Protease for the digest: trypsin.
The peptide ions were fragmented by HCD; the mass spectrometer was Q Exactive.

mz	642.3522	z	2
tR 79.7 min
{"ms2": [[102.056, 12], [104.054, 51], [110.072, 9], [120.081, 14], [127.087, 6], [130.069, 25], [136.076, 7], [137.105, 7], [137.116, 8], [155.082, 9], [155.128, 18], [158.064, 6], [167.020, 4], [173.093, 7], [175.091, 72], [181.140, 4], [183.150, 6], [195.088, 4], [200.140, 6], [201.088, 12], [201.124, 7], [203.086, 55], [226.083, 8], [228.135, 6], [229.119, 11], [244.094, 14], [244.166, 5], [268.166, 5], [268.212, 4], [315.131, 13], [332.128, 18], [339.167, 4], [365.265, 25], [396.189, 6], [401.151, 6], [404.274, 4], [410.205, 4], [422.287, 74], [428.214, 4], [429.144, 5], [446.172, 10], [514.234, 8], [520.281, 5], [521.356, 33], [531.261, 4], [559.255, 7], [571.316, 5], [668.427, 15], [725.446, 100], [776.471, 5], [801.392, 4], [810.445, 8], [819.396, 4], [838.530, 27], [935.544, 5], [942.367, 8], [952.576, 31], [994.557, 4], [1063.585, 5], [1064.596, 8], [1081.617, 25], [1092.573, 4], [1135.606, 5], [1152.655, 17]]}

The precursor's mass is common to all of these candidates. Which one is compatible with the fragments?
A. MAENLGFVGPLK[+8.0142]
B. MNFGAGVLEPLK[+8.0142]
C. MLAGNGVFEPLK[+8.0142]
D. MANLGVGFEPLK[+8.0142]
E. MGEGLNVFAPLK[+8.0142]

A
A count of matched b and y ions gives 15 for A, 4 for B, 5 for C, 6 for D and 4 for E.

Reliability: high
Explained peaks:
y1	155.13
y2	268.21
y3	365.27
y4	422.29
y5	521.36
y6	668.43
y7	725.45
y8	838.53
y9	952.58
y10	1081.62
y11	1152.66
b2	203.09
b3	332.13
b4	446.17
b5	559.26
y1-H2O	137.12
y4-H2O	404.27
y9-NH3	935.54
y10-NH3	1064.60
b4-NH3	429.14
a2	175.09
a5	531.26
int. GP-CO	127.09
int. GP	155.08
int. AE-CO	173.09
int. NL-CO	200.14
int. AE	201.09
int. EN-H2O	226.08
int. NL	228.14
int. EN	244.09
int. GPL	268.17
int. AEN	315.13
int. AENL	428.21
immonium E	102.06
immonium M	104.05
immonium F	120.08